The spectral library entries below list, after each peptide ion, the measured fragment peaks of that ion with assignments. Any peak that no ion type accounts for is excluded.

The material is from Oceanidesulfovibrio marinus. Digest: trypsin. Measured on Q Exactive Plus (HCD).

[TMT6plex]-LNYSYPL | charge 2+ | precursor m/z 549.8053
136.076, 27 <immonium Y>
229.154, 100 <y2>
230.170, 7 <intact tag>
315.259, 2 <a1>
343.254, 5 <b1>
392.217, 2 <y3>
457.296, 9 <b2>
592.365, 4 <a3>
620.360, 12 <b3>
679.397, 5 <a4>
689.381, 14 <b4-H2O>
707.392, 32 <b4>
842.460, 13 <a5>
852.445, 6 <b5-H2O>
870.455, 11 <b5>
Probability correct: 0.95

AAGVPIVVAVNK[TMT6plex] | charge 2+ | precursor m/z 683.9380
200.103, 100 <b3>
230.170, 83 <intact tag>
271.176, 90 <a4>
299.171, 29 <b4>
376.275, 83 <y1>
490.318, 75 <y2>
589.386, 57 <y3>
660.423, 91 <y4>
759.492, 66 <y5>
858.560, 40 <y6>
1068.696, 86 <y8>
Probability correct: 0.99

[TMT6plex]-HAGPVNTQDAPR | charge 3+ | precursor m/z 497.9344
110.072, 6 <immonium H>
112.087, 5 <immonium R-NH3>
158.092, 5 <y1-NH3>
175.119, 32 <y1>
216.098, 6 <internal NT>
219.637, 6 <b2++>
230.170, 15 <intact tag>
248.147, 33 <b3++>
255.144, 13 <y2-NH3>
272.171, 13 <y2>
296.673, 19 <b4++>
343.208, 42 <y3>
346.208, 16 <b5++>
367.228, 24 <b1>
403.229, 15 <b6++>
438.265, 15 <b2>
444.749, 8 <b7-H2O++>
458.236, 31 <y4>
495.287, 100 <b3>
569.267, 8 <y5-NH3>
586.294, 20 <y5>
663.413, 9 <a5>
687.341, 22 <y6>
691.408, 13 <b5>
783.370, 7 <y7-H2O>
784.360, 13 <y7-NH3>
801.384, 32 <y7>
805.454, 5 <b6>
900.452, 5 <y8>
Probability correct: 0.99

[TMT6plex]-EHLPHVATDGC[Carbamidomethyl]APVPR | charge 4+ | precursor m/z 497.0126
110.072, 4 <immonium H>
133.043, 15 <immonium C(cam)>
158.092, 3 <y1-NH3>
169.133, 12 <internal PV-CO>
175.119, 16 <y1>
197.128, 8 <internal PV>
207.124, 7 <internal PH-CO>
230.170, 7 <intact tag>
234.650, 23 <y4++>
235.118, 4 <internal PH>
255.145, 19 <y2-NH3>
270.168, 4 <y5++>
272.171, 28 <y2>
359.212, 4 <b1>
371.239, 6 <y3>
422.237, 30 <b5++>
468.292, 100 <y4>
471.771, 17 <b6++>
507.290, 16 <b7++>
539.330, 14 <y5>
548.807, 8 <b8-H2O++>
557.814, 4 <b8++>
609.355, 21 <b3>
615.327, 12 <b9++>
643.839, 13 <b10++>
723.852, 4 <b11++>
843.470, 4 <b5>
Probability correct: 0.99